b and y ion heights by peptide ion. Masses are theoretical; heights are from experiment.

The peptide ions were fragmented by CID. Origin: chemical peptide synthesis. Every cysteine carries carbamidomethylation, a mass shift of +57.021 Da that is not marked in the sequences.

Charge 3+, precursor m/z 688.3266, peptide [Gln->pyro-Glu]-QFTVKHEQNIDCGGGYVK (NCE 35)
[855.367:100] (y8)
[740.340:47] (y7)
[604.807:31] (b10^2)
[662.320:30] (b11^2)
[802.878:29] (y14^2)
[580.309:21] (y6)
[968.451:20] (y9)
[548.265:17] (b9^2)
[491.243:14] (b8^2)
[738.830:14] (y13^2)
[1082.494:13] (y10)
[360.155:12] (b3)
[853.420:12] (b7)
[909.399:11] (b16^2)
[958.933:10] (b17^2)
[605.780:8] (y11^2)
[670.301:8] (y12^2)
[459.224:7] (b4)
[742.335:7] (b12^2)
[827.868:7] (b15^2)
[981.479:7] (b8)
[587.319:6] (b5)
[523.287:5] (y5)
[852.412:5] (y15^2)
[1095.522:4] (b9)
[427.214:3] (b7^2)
[724.378:3] (b6)
[902.936:3] (y16^2)
[246.181:2] (y2)
[370.673:2] (y7^2)
[466.266:2] (y4)
[541.750:2] (y10^2)
[770.846:2] (b13^2)
[799.357:2] (b14^2)
[1208.606:2] (b10)
[1210.552:2] (y11)
[1323.633:2] (b11)
[259.108:1] (b2)
[362.692:1] (b6^2)
[428.187:1] (y8^2)
[484.729:1] (y9^2)

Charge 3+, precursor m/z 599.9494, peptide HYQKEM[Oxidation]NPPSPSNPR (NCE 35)
[754.384:100] (y7)
[426.222:97] (y8^2)
[830.891:61] (y14^2)
[851.437:53] (y8)
[570.299:40] (y5)
[522.732:39] (b8^2)
[749.359:39] (y13^2)
[947.404:30] (b7)
[301.130:24] (b2)
[417.184:21] (b6^2)
[571.258:17] (b9^2)
[657.331:17] (y6)
[557.283:11] (b4)
[377.696:10] (y7^2)
[474.206:10] (b7^2)
[685.330:10] (y12^2)
[833.361:10] (b6)
[614.774:7] (b10^2)
[429.188:6] (b3)
[763.838:6] (b13^2)
[965.480:6] (y9)
[272.172:4] (y2)
[483.244:4] (y9^2)
[285.653:3] (y5^2)
[343.666:3] (b5^2)
[386.215:3] (y3)
[473.247:3] (y4)
[556.761:3] (y10^2)
[686.326:1] (b5)
[706.817:1] (b12^2)

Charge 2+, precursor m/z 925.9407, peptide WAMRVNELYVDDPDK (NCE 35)
[1492.689:100] (b12)
[1377.662:58] (b11)
[359.193:54] (y3)
[1163.567:23] (b9)
[1262.635:22] (b10)
[474.219:20] (y4)
[1000.503:17] (b8)
[887.419:16] (b7)
[851.378:15] (y7)
[688.315:12] (y6)
[589.246:9] (y5)
[964.462:9] (y8)
[1704.769:8] (b14)
[852.888:7] (b14^2)
[689.335:4] (b11^2)
[797.383:4] (y13^2)
[545.265:3] (b4)
[758.377:3] (b6)
[1207.548:3] (y10)
[1306.616:3] (y11)
[644.334:2] (b5)
[1093.505:2] (y9)
[262.140:1] (y2)

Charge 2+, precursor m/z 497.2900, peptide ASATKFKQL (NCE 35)
[431.743:100] (b8^2)
[734.420:63] (b7)
[418.255:59] (y7^2)
[461.771:40] (y8^2)
[459.256:27] (b5)
[535.324:24] (y4)
[764.466:23] (y6)
[606.325:20] (b6)
[663.419:20] (y5)
[835.504:18] (y7)
[260.160:17] (y2)
[331.161:17] (b4)
[388.255:11] (y3)
[382.737:10] (y6^2)
[159.076:6] (b2)
[230.114:4] (b3)
[862.478:4] (b8)
[268.166:2] (y4^2)
[303.666:2] (b6^2)
[332.213:2] (y5^2)
[367.713:1] (b7^2)

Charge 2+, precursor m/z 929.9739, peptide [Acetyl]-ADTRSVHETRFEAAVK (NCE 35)
[815.937:100] (y14^2)
[807.387:18] (b14^2)
[856.921:12] (b15^2)
[921.515:11] (y8)
[736.350:7] (b12^2)
[938.433:4] (b8)
[809.390:3] (b7)
[771.868:2] (b13^2)
[873.450:2] (y15^2)
[1373.717:2] (y12)
[664.366:1] (y6)
[672.331:1] (b6)
[765.413:1] (y13^2)
[1187.617:1] (y10)
[1286.685:1] (y11)

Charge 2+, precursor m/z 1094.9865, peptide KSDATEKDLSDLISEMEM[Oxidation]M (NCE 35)
[1416.722:100] (b13)
[988.495:40] (b9)
[1190.554:40] (b11)
[1020.461:35] (b18^2)
[773.251:34] (y6)
[946.943:32] (b17^2)
[1030.939:32] (y18^2)
[1303.638:29] (b12)
[999.420:21] (y8)
[1632.796:21] (b15)
[875.411:18] (b8)
[929.910:18] (y16^2)
[557.177:16] (y4)
[760.384:15] (b7)
[886.336:13] (y7)
[1075.527:13] (b10)
[1503.754:13] (b14)
[1763.837:13] (b16)
[686.219:10] (y5)
[1314.563:10] (y11)
[1557.684:10] (y13)
[632.289:8] (b6)
[1201.479:8] (y10)
[1858.812:8] (y16)
[1892.879:8] (b17)
[426.136:6] (y3)
[708.864:6] (b13^2)
[816.902:6] (b15^2)
[882.422:6] (b16^2)
[1114.447:5] (y9)
[331.161:3] (b3)
[503.246:3] (b5)
[595.780:3] (b11^2)
[843.867:3] (y14^2)
[894.391:3] (y15^2)
[987.423:3] (y17^2)
[1429.589:3] (y12)
[1686.727:3] (y14)
[494.751:2] (b9^2)
[1787.775:2] (y15)

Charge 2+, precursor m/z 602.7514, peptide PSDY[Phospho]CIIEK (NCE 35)
[1107.443:100] (y8)
[929.347:95] (b7)
[1020.411:90] (y7)
[816.263:89] (b6)
[276.155:45] (y2)
[1058.390:45] (b8)
[389.239:44] (y3)
[905.384:40] (y6)
[543.149:36] (b4)
[554.225:32] (y8^2)
[703.179:24] (b5)
[662.354:21] (y5)
[300.119:16] (b3)
[502.324:13] (y4)
[185.092:6] (b2)
[510.709:5] (y7^2)
[251.665:2] (y4^2)

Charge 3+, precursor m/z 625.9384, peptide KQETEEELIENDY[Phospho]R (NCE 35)
[616.294:100] (b5)
[550.777:79] (b9^2)
[776.261:65] (y5)
[647.219:59] (y4)
[987.463:49] (b8)
[494.235:45] (b8^2)
[615.298:43] (b10^2)
[533.176:26] (y3)
[445.176:22] (y6^2)
[874.379:22] (b7)
[889.345:21] (y6)
[418.149:19] (y2)
[1100.547:16] (b9)
[501.718:15] (y7^2)
[672.320:13] (b11^2)
[729.833:13] (b12^2)
[388.634:12] (y5^2)
[566.240:10] (y8^2)
[745.336:9] (b6)
[851.348:8] (b13^2)
[437.693:7] (b7^2)
[487.251:6] (b4)
[324.113:4] (y4^2)
[373.172:4] (b6^2)
[1002.429:4] (y7)
[244.129:3] (b4^2)
[695.282:3] (y10^2)
[267.091:2] (y3^2)
[386.203:2] (b3)
[630.761:2] (y9^2)
[1229.590:2] (b10)
[209.578:1] (y2^2)
[308.650:1] (b5^2)
[810.327:1] (y12^2)
[1131.472:1] (y8)

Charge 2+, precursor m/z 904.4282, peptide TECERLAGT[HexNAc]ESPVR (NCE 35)
[789.356:100] (b6)
[644.846:57] (y10^2)
[458.272:56] (y4)
[1350.584:39] (b10)
[948.463:20] (y7)
[1132.584:14] (y9)
[1633.737:14] (b13)
[860.393:12] (b7)
[459.211:10] (b8^2)
[676.272:10] (b5)
[1019.500:9] (y8)
[709.368:8] (y11^2)
[817.372:6] (b13^2)
[371.240:4] (y3)
[587.315:4] (y5)
[853.904:4] (y13^2)
[1437.616:4] (b11)
[917.415:3] (b8)
[430.700:2] (b7^2)
[520.171:2] (b4)
[891.442:2] (y6)
[675.796:1] (b10^2)
[767.838:1] (b12^2)

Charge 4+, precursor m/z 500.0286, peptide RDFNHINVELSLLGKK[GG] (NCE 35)
[446.272:100] (y3)
[559.356:50] (y4)
[663.333:43] (b11^2)
[664.401:40] (y11^2)
[563.275:33] (b9^2)
[719.875:32] (b12^2)
[436.782:31] (y7^2)
[619.817:23] (b10^2)
[280.182:19] (y4^2)
[517.947:18] (b13^3)
[389.251:13] (y2)
[480.253:12] (b12^3)
[336.724:10] (y5^2)
[443.270:9] (y11^3)
[442.558:7] (b11^3)
[672.440:7] (y5)
[449.220:6] (b7^2)
[488.956:6] (y12^3)
[261.156:5] (y1)
[392.198:5] (b6^2)
[335.656:4] (b5^2)
[380.240:4] (y6^2)
[575.993:4] (y14^3)
[607.859:4] (y10^2)
[759.472:4] (y6)
[670.306:3] (b5)
[776.418:3] (b13^2)
[223.640:2] (y3^2)
[332.839:2] (b8^3)
[375.853:2] (b9^3)
[413.547:2] (b10^3)
[533.247:2] (b4)
[536.955:2] (b14^3)
[550.837:2] (y9^2)
[614.335:2] (y15^3)
[804.928:2] (b14^2)
[579.653:1] (b15^3)
[783.390:1] (b6)

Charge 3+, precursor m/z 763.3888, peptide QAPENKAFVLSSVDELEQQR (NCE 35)
[917.432:100] (y7)
[929.465:100] (b17^2)
[560.279:94] (y4)
[431.236:69] (y3)
[864.944:69] (b16^2)
[1057.524:64] (b19^2)
[993.494:56] (b18^2)
[673.363:47] (y5)
[1045.032:42] (y18^2)
[808.402:35] (b15^2)
[743.880:31] (b14^2)
[668.336:25] (b6)
[802.405:24] (y6)
[1016.501:21] (y8)
[303.178:20] (y2)
[1190.565:18] (y10)
[686.367:16] (b13^2)
[549.801:14] (b10^2)
[593.317:14] (b11^2)
[636.833:14] (b12^2)
[985.510:14] (b9)
[1103.533:12] (y9)
[540.241:9] (b5)
[652.328:8] (y11^2)
[931.984:7] (y16^2)
[1303.649:7] (y11)
[493.259:6] (b9^2)
[508.754:6] (y8^2)
[595.786:6] (y10^2)
[1098.594:6] (b10)
[552.270:5] (y9^2)
[701.862:5] (y12^2)
[775.396:5] (y13^2)
[996.505:5] (y17^2)
[443.725:4] (b8^2)
[739.373:4] (b7)
[886.442:4] (b8)
[1080.550:4] (y19^2)
[426.198:2] (b4)
[459.220:2] (y7^2)
[810.915:2] (y14^2)
[874.963:2] (y15^2)
[1185.626:2] (b11)

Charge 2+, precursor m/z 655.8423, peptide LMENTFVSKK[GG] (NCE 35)
[599.300:100] (y9^2)
[476.283:98] (y3)
[1066.553:65] (y8)
[722.420:62] (y5)
[575.351:60] (y4)
[533.780:42] (y8^2)
[937.510:41] (y7)
[823.467:32] (y6)
[245.132:21] (b2)
[589.265:16] (b5)
[525.768:14] (b9^2)
[389.251:13] (y2)
[835.402:11] (b7)
[374.174:10] (b3)
[488.217:9] (b4)
[736.333:9] (b6)
[1050.529:6] (b9)
[261.156:4] (y1)
[469.259:4] (y7^2)
[361.713:3] (y5^2)
[922.434:3] (b8)
[412.237:2] (y6^2)
[1197.593:2] (y9)

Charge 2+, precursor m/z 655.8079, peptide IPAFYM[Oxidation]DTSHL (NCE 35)
[599.266:100] (y10^2)
[590.261:21] (b10^2)
[572.267:14] (y5)
[1100.472:13] (y9)
[882.366:12] (y7)
[1029.435:10] (y8)
[550.740:8] (y9^2)
[457.241:6] (y4)
[854.375:6] (b7)
[719.303:5] (y6)
[429.250:4] (b4)
[592.313:4] (b5)
[269.161:3] (y2)
[441.687:3] (y7^2)
[515.221:3] (y8^2)
[1042.455:3] (b9)
[1197.525:3] (y10)
[211.144:2] (b2)
[282.181:2] (b3)
[356.193:2] (y3)
[739.348:1] (b6)
[955.423:1] (b8)

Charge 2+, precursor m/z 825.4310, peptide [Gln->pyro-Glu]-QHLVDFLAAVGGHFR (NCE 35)
[573.289:100] (y5)
[576.278:71] (b5)
[814.432:62] (y8)
[743.395:60] (y7)
[723.346:58] (b6)
[978.504:55] (b9)
[907.467:54] (b8)
[1189.611:51] (y11)
[672.358:49] (y6)
[1074.584:45] (y10)
[927.516:42] (y9)
[836.430:31] (b7)
[362.182:26] (b3)
[1077.573:26] (b10)
[461.251:17] (b4)
[516.268:16] (y4)
[1288.680:14] (y12)
[249.098:12] (b2)
[701.385:8] (y13^2)
[1134.594:8] (b11)
[1328.675:6] (b13)
[322.187:5] (y2)
[459.246:5] (y3)
[1475.743:5] (b14)
[644.844:4] (y12^2)
[1191.616:4] (b12)
[769.915:2] (y14^2)
[1401.764:2] (y13)
[407.720:1] (y8^2)
[537.796:1] (y10^2)
[595.309:1] (y11^2)
[738.375:1] (b14^2)